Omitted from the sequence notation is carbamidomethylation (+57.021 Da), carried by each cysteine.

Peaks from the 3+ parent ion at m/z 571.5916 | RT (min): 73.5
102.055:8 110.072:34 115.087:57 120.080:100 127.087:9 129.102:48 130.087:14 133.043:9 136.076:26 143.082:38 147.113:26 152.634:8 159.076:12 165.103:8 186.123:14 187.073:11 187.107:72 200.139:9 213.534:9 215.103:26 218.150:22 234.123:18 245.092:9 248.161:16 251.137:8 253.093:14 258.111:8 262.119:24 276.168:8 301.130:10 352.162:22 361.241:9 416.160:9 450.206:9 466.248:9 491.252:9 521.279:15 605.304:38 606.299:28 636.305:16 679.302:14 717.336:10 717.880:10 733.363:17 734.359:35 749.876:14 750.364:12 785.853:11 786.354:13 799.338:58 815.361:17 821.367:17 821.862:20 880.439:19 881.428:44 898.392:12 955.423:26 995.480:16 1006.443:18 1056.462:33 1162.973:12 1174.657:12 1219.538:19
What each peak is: 147.113 y1, 248.161 y2, 361.241 y3, 521.279 y4, 636.305 y5, 799.338 y6, 898.392 y7, 955.423 y8, 1056.462 y9, 1219.538 y10, 785.853 y13++, 821.367 y14++, 143.082 b2, 815.361 b8, 129.102 y1-H2O, 130.087 y1-NH3, 115.087 a2, 352.162 int(VDH), 416.160 int(DHY), 110.072 H immonium, 133.043 C(cam) immonium, 136.076 Y immonium, 786.354 y13++ iso1, 821.862 y14++ iso1
Rank 1: AAVDHYTGVM[Dioxidation]DCLTK
Assignment confidence: high
Not ruled out: none close
Mods: dioxidation on M10; Calculated monoisotopic mass: 1711.7546 Da; Precursor error: -0.9 ppm; Matched intensity: 44%; Organism: Saccharomyces cerevisiae; Precursor neutral mass: 1711.753 Da; Order not fixed by the main ion series: V3-H5

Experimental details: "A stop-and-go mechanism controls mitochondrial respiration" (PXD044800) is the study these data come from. Sample origin: Saccharomyces cerevisiae. The sample: material: mitochondria. Protease for the digest: trypsin. The measurements were made on Orbitrap Exploris 480.